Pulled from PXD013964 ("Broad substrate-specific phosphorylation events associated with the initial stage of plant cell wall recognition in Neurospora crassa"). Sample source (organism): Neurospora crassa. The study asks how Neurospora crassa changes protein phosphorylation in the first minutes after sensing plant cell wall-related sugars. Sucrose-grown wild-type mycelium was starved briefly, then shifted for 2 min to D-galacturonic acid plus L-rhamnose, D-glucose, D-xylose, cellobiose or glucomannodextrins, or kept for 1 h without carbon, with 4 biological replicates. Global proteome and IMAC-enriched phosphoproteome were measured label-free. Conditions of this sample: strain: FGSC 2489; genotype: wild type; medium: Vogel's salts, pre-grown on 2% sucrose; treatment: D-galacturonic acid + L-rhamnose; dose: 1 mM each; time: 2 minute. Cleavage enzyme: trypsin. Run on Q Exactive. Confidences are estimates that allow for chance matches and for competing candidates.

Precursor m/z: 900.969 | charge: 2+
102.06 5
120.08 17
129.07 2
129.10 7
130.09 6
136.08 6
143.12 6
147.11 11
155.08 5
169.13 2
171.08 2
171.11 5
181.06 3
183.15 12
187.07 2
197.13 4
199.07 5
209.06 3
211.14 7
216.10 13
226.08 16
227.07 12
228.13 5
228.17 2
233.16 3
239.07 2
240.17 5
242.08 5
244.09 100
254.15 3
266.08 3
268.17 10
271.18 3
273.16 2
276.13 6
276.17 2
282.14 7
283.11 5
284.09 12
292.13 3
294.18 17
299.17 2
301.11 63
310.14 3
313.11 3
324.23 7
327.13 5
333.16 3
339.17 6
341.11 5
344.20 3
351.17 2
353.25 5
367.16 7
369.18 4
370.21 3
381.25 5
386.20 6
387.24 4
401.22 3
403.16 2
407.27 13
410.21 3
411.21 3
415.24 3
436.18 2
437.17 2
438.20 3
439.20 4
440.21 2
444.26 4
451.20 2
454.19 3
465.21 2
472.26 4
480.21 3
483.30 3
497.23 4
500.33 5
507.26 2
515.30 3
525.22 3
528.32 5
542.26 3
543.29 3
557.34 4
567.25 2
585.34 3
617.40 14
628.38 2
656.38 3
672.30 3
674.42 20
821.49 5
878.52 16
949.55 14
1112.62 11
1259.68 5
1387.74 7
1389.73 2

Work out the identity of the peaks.
147.11 -> y1 +K; 294.18 -> y2 +F; 407.27 -> y3 +L; 617.40 -> y5 +PI; 674.42 -> y6 +G; 821.49 -> y7 +F; 878.52 -> y8 +G; 949.55 -> y9 +A; 1112.62 -> y10 +Y; 1259.68 -> y11 +F; 1387.74 -> y13 +GA; 244.09 -> b2 +NE; 301.11 -> b3 +G; 542.26 -> b6 +IGA; 129.10 -> y1-H2O; 130.09 -> y1-NH3; 276.17 -> y2-H2O; 226.08 -> b2-H2O; 227.07 -> b2-NH3; 283.11 -> b3-H2O; 284.09 -> b3-NH3; 454.19 -> b5-NH3; 672.30 -> b7-NH3; 216.10 -> a2; 129.07 -> internal-GA; 143.12 -> internal-GI-CO; 155.08 -> internal-GP; 171.11 -> internal-GI; 183.15 -> internal-PI-CO; 187.07 -> internal-EG; 211.14 -> internal-PI; 228.13 -> internal-GIG; 268.17 -> internal-GPI; 276.13 -> internal-GAF; 292.13 -> internal-YAG; 299.17 -> internal-GIGA; 324.23 -> internal-PIL; 333.16 -> internal-AGFG; 381.25 -> internal-GPIL; 415.24 -> internal-FGPI; 439.20 -> internal-GAFY; 102.06 -> E immonium; 120.08 -> F immonium; 136.08 -> Y immonium

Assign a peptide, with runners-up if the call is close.
NEGIGAFYAGFGPILFK (very strong, 99%)

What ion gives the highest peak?
m/z 244.09 is labelled b2, which refers to the first 2 residues (NE), charge 1+.

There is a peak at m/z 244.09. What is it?
You are looking at b2 at m/z 244.09, which corresponds to the first 2 residues (NE), charge 1+.

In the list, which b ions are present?
b2, b3 and b6.